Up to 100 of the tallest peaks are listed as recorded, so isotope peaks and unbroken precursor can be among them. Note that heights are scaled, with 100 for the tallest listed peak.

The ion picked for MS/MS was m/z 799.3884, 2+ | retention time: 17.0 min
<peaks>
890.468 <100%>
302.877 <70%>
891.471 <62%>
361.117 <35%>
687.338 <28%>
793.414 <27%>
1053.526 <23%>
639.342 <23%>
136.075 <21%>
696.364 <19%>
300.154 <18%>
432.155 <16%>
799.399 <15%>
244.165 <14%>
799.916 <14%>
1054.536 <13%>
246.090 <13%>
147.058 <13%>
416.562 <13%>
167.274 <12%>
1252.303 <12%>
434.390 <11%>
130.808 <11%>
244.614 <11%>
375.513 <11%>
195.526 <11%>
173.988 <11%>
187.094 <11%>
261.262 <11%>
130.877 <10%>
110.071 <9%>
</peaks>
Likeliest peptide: AC(pam)DALYPPGPPSNPK
Confidence in the match: fair
Neutral mass: 1596.762 Da
Fragment ions:
m/z 244.17: y2 +PK
m/z 639.34: y6
m/z 696.36: y7 +G
m/z 793.41: y8 +P
m/z 890.47: y9 +P
m/z 1053.53: y10 +Y
m/z 246.09: b2 +AC(pam)
m/z 361.12: b3 +D
m/z 432.16: b4 +A
m/z 300.15: DAL internal
m/z 136.08: imm. Y
m/z 891.47: y9 iso1
m/z 1054.54: y10 iso1

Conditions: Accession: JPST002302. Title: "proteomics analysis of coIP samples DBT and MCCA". The specimen is from Mus musculus. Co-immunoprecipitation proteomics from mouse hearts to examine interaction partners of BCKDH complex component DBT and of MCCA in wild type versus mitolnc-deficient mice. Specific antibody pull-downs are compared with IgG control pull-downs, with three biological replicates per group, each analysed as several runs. The digest was prepared with trypsin. Instrument: Q Exactive (fragmentation by HCD).